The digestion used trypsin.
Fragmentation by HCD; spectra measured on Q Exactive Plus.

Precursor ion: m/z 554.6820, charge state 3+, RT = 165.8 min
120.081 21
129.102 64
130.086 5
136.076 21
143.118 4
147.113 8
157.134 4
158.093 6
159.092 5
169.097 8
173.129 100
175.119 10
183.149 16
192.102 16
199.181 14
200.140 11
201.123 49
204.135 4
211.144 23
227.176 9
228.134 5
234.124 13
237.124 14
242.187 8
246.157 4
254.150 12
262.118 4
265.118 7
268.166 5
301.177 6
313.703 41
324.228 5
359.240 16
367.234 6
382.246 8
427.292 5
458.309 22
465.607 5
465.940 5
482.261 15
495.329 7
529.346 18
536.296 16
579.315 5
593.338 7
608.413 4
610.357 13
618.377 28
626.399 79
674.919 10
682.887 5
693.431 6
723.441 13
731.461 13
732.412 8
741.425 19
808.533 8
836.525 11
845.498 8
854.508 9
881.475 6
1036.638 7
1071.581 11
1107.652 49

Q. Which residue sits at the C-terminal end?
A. It is arginine (R).

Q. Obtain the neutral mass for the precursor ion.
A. From (m/z − 1.00728) × 3 we get 1661.024 Da.

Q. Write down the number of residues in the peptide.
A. Number of residues: 16.

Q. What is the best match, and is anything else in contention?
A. SLIIKPGVIDPAVIAR, 99%

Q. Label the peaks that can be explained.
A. 175.119 y1, 246.157 y2, 359.240 y3, 458.309 y4, 529.346 y5, 626.399 y6, 313.703 y6^2, 741.425 y7, 854.508 y8, 1107.652 y11, 618.377 y12^2, 674.919 y13^2, 731.461 y14^2, 201.123 b2, 427.292 b4, 808.533 b8, 1036.638 b10, 158.093 y1-NH3, 173.129 a2, 169.097 int PA, 199.181 int LI-CO, 227.176 int LI, 242.187 int IK, 254.150 int PGV, 268.166 int PAV, 367.234 int PGVI, 382.246 int KPGV, 482.261 int PGVID, 579.315 int PGVIDP

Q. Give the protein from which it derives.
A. Uncharacterized protein, isoform C (CG31367, A0A0B4KFB8), residues 278 to 293; number of other genes with the same peptide: 1.

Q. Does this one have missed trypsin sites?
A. Zero.

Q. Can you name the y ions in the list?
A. y1, y2, y3, y4, y5, y6, y7, y8, y11, y12, y13 and y14.

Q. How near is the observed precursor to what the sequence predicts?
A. The theoretical value, m/z 554.6819, yields a relative error of +0.1 ppm.